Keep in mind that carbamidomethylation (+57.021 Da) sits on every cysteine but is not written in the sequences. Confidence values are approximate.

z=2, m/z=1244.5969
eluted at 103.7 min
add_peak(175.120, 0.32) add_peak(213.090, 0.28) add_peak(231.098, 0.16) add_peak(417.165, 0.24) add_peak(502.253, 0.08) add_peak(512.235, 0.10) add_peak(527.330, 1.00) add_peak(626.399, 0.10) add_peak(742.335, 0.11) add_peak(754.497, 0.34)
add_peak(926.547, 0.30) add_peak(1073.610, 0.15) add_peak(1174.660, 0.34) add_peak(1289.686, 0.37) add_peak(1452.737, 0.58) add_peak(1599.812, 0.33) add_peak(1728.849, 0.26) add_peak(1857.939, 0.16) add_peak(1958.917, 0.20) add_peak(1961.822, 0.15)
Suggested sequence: TEADLTEEFYDTFGDKVPAALR
How sure: 99%
Modifications: none
Molecular formula: C111H166N26O39
Precursor error: -0.5 ppm
Share of listed intensity explained: 93%
Bonds covered: 14 of 21
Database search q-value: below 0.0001
Residues whose order the peaks leave open: T1-E2, A3-D4, T6-E7, G14-D15, P18-L21
Ions assigned:
  175.120 y_1
  213.090 b_2-H2O
  231.098 b_2
  417.165 b_4
  512.235 b_5-H2O
  527.330 y_5
  626.399 y_6
  742.335 b_7-H2O
  754.497 y_7
  926.547 y_9
  1073.610 y_10
  1174.660 y_11
  1289.686 y_12
  1452.737 y_13
  1599.812 y_14
  1728.849 y_15
  1958.917 y_17

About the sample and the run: Origin (species): Microbacterium sp. Recorded for this sample: strain: HG3. The enzyme used for digestion was trypsin. Instrument of acquisition: Q Exactive HF.